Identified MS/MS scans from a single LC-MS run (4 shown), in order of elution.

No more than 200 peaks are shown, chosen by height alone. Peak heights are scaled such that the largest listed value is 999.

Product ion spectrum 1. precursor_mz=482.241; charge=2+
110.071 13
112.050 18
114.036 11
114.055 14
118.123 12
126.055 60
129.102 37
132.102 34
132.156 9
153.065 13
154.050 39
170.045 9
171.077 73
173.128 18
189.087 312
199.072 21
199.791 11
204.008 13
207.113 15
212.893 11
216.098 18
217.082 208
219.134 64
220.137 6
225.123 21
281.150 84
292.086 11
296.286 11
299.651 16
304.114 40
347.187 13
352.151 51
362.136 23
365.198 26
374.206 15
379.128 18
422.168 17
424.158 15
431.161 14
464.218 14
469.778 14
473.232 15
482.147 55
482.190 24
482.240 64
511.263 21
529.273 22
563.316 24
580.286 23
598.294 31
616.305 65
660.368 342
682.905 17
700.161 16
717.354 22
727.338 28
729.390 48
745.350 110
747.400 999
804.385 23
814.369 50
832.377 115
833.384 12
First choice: SESPRSTSL (0.99)
Mods: none
Backbone bonds with an ion: 5 of 8
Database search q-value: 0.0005
From protein: E3 ubiquitin-protein ligase RNF19B (RNF19B, Q6ZMZ0)
Organism: Homo sapiens
Matched peaks:
* 747.400 = y7
* 660.368 = y6
* 189.087 = a2
* 217.082 = b2
* 832.377 = b8
* 745.350 = b7
* 219.134 = y2
* 482.240 = precursor(2+)
* 814.369 = b8-H2O
* 729.390 = y7-H2O
* 304.114 = b3
* 132.102 = y1
* 727.338 = b7-H2O
* 365.198 = y7-H2O(2+)
* 563.316 = y5
* 804.385 = a8
* 529.273 = int(PRSTS)
* 717.354 = a7
* 199.072 = b2-H2O
* 374.206 = y7(2+)
* 473.232 = precursor-H2O(2+)
* 833.384 = b8 13C
* 220.137 = y2 13C

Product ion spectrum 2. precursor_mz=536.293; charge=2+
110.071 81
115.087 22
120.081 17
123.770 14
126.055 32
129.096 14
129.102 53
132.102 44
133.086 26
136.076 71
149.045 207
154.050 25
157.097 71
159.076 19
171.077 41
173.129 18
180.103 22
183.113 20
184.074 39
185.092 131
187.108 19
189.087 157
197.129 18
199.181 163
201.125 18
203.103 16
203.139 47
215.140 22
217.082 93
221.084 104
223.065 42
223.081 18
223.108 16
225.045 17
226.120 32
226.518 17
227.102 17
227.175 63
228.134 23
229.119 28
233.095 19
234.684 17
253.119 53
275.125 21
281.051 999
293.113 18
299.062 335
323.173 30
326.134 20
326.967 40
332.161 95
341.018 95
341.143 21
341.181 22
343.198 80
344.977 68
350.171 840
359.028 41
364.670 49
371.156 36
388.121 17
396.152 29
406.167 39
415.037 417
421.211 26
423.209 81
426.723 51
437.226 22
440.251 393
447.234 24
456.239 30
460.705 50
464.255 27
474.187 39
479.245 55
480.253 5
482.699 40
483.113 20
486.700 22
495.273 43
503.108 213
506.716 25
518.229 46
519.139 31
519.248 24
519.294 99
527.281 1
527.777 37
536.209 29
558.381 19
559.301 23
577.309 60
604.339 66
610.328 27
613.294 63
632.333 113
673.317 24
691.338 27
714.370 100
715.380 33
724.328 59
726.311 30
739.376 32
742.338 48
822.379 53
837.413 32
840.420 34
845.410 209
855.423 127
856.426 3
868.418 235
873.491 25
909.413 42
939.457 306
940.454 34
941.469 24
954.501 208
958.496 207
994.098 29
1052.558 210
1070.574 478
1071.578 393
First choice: ILMHHPPQV (0.99)
Mods: none
Backbone bonds with an ion: 7 of 8
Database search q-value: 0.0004
From protein: BTB/POZ domain-containing protein KCTD20 (KCTD20, Q7Z5Y7)
Organism: Homo sapiens
Matched peaks:
* 1071.578 = precursor
* 440.251 = y4
* 845.410 = y7
* 954.501 = b8
* 958.496 = y8
* 199.181 = a2
* 632.333 = b5
* 714.370 = y6
* 423.209 = y7(2+)
* 110.071 = imm(H)
* 343.198 = y3
* 604.339 = a5
* 227.175 = b2
* 577.309 = y5
* 495.273 = b4
* 406.167 = int(MHH)
* 527.777 = precursor-NH3(2+)
* 715.380 = y6 13C
* 323.173 = int(PPQ)
* 229.119 = y2-NH3
* 519.248 = int(LMHH)
* 941.469 = y8-NH3
* 228.134 = y2-H2O
* 527.281 = precursor-H2O(2+)

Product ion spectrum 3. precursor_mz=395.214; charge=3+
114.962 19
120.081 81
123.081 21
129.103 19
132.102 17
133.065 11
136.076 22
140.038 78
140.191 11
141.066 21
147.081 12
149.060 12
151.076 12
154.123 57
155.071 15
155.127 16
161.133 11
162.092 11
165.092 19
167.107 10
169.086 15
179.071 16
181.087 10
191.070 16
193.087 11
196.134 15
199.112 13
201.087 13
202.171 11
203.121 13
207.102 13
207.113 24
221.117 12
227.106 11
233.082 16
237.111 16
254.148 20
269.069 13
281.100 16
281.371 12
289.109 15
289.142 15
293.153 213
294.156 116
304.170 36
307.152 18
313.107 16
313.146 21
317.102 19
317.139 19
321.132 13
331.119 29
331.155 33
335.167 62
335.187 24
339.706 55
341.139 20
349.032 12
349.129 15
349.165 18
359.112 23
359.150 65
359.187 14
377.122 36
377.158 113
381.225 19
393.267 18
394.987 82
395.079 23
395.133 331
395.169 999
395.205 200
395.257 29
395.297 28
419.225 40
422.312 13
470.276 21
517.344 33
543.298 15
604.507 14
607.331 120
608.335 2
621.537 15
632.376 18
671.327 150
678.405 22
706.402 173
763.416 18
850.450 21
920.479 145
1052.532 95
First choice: AELRHVMTNL (0.99)
Mods: none
Backbone bonds with an ion: 6 of 9
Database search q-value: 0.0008
From protein: Calmodulin-1 (CALM1, P0DP23)
Organism: Homo sapiens
Matched peaks:
* 706.402 = b6
* 920.479 = b8-H2O
* 607.331 = b5
* 1052.532 = b9
* 419.225 = b7(2+)
* 304.170 = b5(2+)
* 678.405 = a6
* 470.276 = b4
* 132.102 = y1
* 201.087 = b2
* 608.335 = b5 13C

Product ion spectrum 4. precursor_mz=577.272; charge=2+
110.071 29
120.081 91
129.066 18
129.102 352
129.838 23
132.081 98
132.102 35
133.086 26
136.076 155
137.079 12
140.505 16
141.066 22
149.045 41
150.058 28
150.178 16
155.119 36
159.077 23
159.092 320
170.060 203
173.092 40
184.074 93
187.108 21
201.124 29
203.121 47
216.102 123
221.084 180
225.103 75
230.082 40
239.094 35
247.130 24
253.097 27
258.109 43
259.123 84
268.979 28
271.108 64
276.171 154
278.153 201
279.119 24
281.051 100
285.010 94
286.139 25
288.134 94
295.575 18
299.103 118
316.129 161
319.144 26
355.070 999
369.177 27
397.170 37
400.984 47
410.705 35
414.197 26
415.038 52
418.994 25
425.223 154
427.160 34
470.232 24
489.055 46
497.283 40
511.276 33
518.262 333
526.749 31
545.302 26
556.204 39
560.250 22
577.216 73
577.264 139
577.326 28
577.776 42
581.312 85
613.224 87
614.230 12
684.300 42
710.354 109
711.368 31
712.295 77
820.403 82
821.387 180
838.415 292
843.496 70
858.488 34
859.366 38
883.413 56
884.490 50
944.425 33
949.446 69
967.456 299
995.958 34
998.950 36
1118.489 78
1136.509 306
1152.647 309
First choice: WEQEGVFKM (0.99)
Mods: none
Backbone bonds with an ion: 7 of 8
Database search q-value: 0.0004
From protein: Mucin-5B (MUC5B, Q9HC84)
Organism: Homo sapiens
Matched peaks:
* 159.092 = imm(W)
* 967.456 = y8
* 838.415 = y7
* 278.153 = y2
* 821.387 = y7-NH3
* 316.129 = b2
* 425.223 = y3
* 710.354 = y6
* 288.134 = a2
* 120.081 = imm(F)
* 613.224 = b5-NH3
* 581.312 = y5
* 820.403 = y7-H2O
* 712.295 = b6-NH3
* 949.446 = y8-H2O
* 556.204 = b4-NH3
* 859.366 = b7-NH3
* 410.705 = y7-H2O(2+)
* 427.160 = b3-NH3
* 150.058 = y1
* 414.197 = int(QEGV)
* 286.139 = int(EGV)
* 614.230 = b5-NH3 13C

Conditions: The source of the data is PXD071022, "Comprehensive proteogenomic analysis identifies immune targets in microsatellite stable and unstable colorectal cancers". The biological source of the sample is Homo sapiens. Recorded for this sample: material: primary tumor tissue (colon); clinical group: colorectal adenocarcinoma; extract: HLA class I peptides (W6/32 immunoprecipitation). The peptides were not produced by a protease digestion step. These spectra were measured on Orbitrap Ascend.